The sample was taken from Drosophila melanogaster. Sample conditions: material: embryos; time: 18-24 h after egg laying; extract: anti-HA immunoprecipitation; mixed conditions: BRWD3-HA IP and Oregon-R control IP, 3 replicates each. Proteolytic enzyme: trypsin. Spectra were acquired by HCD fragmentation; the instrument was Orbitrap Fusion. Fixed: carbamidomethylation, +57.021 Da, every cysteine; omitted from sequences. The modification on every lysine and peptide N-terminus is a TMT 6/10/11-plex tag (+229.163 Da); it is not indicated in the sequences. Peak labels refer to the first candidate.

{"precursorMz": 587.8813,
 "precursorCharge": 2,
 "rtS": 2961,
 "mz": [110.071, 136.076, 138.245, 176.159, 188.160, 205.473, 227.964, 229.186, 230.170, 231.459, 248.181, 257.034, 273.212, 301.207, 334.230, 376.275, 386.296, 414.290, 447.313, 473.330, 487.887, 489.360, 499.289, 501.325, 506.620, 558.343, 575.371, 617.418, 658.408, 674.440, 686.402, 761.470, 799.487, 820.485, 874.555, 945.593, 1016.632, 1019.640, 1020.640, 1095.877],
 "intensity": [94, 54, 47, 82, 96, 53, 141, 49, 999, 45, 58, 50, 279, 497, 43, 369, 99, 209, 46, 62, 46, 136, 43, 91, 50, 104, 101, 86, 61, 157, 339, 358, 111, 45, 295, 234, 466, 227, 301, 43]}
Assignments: 230.170 [cleaved tag], 273.212 [a1], 301.207 [b1], 376.275 [y1], 386.296 [a2], 414.290 [b2], 473.330 [a3], 489.360 [y2], 501.325 [b3], 558.343 [b4], 617.418 [y3], 658.408 [a5], 674.440 [y4], 686.402 [b5], 761.470 [y5], 799.487 [b6], 874.555 [y6]
Putative peptide: AISGQLK
Reliability: probable, 95%
Calculated monoisotopic mass: 1173.7487 Da; Mass error: -0.6 ppm; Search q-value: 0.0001; Precursor neutral mass: 1173.748 Da; Order not shown by the fragments: none